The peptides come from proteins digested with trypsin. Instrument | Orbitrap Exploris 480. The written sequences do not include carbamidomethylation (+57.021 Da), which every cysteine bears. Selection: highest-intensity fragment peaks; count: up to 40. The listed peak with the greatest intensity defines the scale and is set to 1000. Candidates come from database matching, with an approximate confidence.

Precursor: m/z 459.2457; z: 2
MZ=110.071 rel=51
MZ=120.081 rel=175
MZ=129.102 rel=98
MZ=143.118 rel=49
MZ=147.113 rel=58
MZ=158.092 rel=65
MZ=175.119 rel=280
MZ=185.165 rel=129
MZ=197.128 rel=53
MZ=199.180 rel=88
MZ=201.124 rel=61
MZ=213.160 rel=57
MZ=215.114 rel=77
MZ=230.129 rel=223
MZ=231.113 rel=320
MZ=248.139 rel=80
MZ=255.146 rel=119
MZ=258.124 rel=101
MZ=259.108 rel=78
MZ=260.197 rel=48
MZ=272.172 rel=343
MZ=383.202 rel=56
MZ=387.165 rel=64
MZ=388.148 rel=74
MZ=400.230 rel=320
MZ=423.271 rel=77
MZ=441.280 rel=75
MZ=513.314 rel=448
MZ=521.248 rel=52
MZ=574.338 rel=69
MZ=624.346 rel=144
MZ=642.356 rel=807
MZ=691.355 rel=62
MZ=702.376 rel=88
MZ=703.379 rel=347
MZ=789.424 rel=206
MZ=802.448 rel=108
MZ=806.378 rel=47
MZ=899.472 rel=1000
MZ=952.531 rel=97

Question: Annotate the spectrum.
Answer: 175.119 is y1 +R, 272.172 is y2 +P, 400.230 is y3 +Q, 513.314 is y4 +I, 642.356 is y5 +E, 789.424 is y6 +F, 158.092 is y1-NH3, 255.146 is y2-NH3, 383.202 is y3-NH3, 624.346 is y5-H2O, 258.124 is b2-H2O, 259.108 is b2-NH3, 387.165 is b3-H2O, 388.148 is b3-NH3, 248.139 is a2, 120.081 is F immonium

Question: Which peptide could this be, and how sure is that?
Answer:
#1 QFEIQPR (confidence 99%)

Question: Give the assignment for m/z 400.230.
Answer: Peak at m/z 400.230, assigned y3: the last 3 residues (QPR), charge 1+.

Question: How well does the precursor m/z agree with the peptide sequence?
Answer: The theoretical m/z is 459.2456, which gives an error of +0.2 ppm.